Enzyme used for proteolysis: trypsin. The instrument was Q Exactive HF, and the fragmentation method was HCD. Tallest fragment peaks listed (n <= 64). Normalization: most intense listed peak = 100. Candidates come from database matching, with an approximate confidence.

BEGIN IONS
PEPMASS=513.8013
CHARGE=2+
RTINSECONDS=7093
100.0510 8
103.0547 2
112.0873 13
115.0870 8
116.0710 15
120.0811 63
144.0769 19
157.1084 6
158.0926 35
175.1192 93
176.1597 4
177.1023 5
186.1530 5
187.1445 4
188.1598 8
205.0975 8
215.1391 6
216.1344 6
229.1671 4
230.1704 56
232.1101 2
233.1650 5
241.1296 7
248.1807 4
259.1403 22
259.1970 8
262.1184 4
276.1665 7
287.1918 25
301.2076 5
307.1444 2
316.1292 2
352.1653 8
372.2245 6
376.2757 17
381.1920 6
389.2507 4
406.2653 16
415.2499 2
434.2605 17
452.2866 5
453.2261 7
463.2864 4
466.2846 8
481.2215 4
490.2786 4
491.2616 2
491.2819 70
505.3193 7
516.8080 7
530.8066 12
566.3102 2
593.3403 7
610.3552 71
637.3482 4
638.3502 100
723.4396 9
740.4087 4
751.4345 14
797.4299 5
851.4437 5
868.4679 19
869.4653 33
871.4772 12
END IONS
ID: [TMT6plex]-GFGFITR (prob. 50%) / [TMT6plex]-GFGFLTR (prob. 50%)
I/L variants: identical fragment masses.
Measured neutral mass: 1025.588 Da
Labelled peaks for the first candidate:
R-NH3 immonium: 112.0873
F immonium: 120.0811
y1-H2O: 157.1084
y1-NH3: 158.0926
y1: 175.1192
FG-CO internal: 177.1023
IT-CO internal: 187.1445
FG internal: 205.0975
IT internal: 215.1391
intact tag: 230.1704
y2-NH3: 259.1403
a1: 259.1970
y2: 276.1665
b1: 287.1918
FGF internal: 352.1653
y3-NH3: 372.2245
y3: 389.2507
a2: 406.2653
b2: 434.2605
a3: 463.2864
b3: 491.2819
y5: 593.3403
a4: 610.3552
b4: 638.3502
a5: 723.4396
y6: 740.4087
b5: 751.4345